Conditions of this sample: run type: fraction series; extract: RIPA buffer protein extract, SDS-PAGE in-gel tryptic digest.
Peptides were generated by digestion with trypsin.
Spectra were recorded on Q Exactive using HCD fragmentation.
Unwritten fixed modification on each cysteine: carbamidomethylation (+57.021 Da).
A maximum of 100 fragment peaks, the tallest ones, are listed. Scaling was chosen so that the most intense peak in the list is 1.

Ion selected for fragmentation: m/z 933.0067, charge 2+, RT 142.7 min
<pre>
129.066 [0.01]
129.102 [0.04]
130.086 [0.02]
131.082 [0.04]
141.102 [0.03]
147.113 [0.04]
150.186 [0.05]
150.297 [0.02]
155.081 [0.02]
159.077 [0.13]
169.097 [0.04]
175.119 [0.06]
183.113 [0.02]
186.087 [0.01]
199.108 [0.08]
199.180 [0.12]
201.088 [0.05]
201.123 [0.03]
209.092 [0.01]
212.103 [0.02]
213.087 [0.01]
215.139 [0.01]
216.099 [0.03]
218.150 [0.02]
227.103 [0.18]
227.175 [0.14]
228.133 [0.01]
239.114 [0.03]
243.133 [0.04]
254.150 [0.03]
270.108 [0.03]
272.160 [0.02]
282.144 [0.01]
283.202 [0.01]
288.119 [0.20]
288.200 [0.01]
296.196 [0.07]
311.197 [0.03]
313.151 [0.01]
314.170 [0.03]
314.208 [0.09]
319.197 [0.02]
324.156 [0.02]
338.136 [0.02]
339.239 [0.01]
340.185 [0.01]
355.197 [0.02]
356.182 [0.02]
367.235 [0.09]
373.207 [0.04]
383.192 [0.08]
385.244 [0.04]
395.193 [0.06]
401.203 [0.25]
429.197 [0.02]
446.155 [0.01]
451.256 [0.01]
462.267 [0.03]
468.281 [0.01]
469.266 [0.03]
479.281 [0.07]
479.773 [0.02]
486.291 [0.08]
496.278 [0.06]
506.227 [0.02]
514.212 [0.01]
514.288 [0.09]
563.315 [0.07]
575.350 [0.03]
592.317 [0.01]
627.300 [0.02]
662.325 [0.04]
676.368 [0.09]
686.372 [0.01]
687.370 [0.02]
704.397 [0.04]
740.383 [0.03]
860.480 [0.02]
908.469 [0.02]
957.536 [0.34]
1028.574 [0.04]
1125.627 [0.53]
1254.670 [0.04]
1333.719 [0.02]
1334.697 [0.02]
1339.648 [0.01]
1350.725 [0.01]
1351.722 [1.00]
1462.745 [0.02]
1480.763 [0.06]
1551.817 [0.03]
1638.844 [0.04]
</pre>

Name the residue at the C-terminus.
R, arginine.

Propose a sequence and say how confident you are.
* LLSAEPEPAPGVELSSLR - very strong, 99%

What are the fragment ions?
131.082: SA-CO internal | 141.102: PA-CO internal | 155.081: PG internal | 159.077: SA internal | 169.097: PA internal | 175.119: y1 | 183.113: LS-H2O internal | 199.108: EP-CO internal | 199.180: a2 | 201.088: AE internal | 201.123: LS internal | 209.092: EP-H2O internal | 215.139: EL-CO internal | 227.103: EP internal | 227.175: b2 | 243.133: EL internal | 254.150: PGV internal | 270.108: SAE-H2O internal | 272.160: LSA internal | 288.119: SAE internal | 288.200: y2 | 296.196: b3-H2O | 314.208: b3 | 324.156: PEP internal | 367.235: b4-H2O | 383.192: PGVE internal | 385.244: b4 | 395.193: PEPA internal | 401.203: LSAE internal | 462.267: y4 | 486.291: a5 | 496.278: b5-H2O | 514.288: b5 | 563.315: y11 2+ | 575.350: y5 | 676.368: y13 2+ | 687.370: y6-NH3 | 704.397: y6 | 740.383: b7 | 860.480: y8 | 908.469: b9 | 957.536: y9 | 1028.574: y10 | 1125.627: y11 | 1254.670: y12 | 1333.719: y13-H2O | 1334.697: y13-NH3 | 1351.722: y13 | 1462.745: y14-H2O | 1480.763: y14 | 1638.844: y16

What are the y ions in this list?
y1, y2, y4, y5, y6, y8, y9, y10, y11, y12, y13, y14 and y16.